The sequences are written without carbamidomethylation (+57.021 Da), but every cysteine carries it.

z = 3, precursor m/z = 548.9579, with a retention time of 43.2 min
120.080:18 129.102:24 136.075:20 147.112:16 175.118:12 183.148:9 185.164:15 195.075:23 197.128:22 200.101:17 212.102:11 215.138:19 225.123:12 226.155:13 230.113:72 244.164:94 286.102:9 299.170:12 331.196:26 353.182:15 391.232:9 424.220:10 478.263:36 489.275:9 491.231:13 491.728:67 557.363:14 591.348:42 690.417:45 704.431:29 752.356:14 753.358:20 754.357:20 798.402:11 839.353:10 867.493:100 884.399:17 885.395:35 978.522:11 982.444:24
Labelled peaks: 147.112 y1, 244.164 y2, 391.232 y3, 478.263 y4, 591.348 y5, 690.417 y6, 129.102 y1-H2O, 226.155 y2-H2O, 225.123 b2-H2O, 353.182 b3-H2O, 839.353 b8-NH3, 215.138 a2, 120.080 F immonium
ID: EIQEQNGGVVISFPK
Confidence in the match: fairly confident
PTMs: none
Molecular formula: C73H117N19O24
Monoisotopic mass: 1643.8519 Da
Backbone bonds with an ion: 6 of 14
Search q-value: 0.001
Source protein: K Homology domain-containing protein (vgln-1, Q17832)
Position in protein: 808-822
Organism: Caenorhabditis elegans
Measured neutral mass: 1643.852 Da
Order not fixed by the main ion series: E1-V9

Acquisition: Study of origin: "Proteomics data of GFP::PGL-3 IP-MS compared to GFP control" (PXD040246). The sample material stems from Caenorhabditis elegans. Sample details: material: embryos; treatment: heat stress (26 °C); extract: GFP-Trap immunoprecipitation. Proteins were proteolysed with trypsin. MS/MS on Orbitrap Exploris 480, fragmentation by HCD.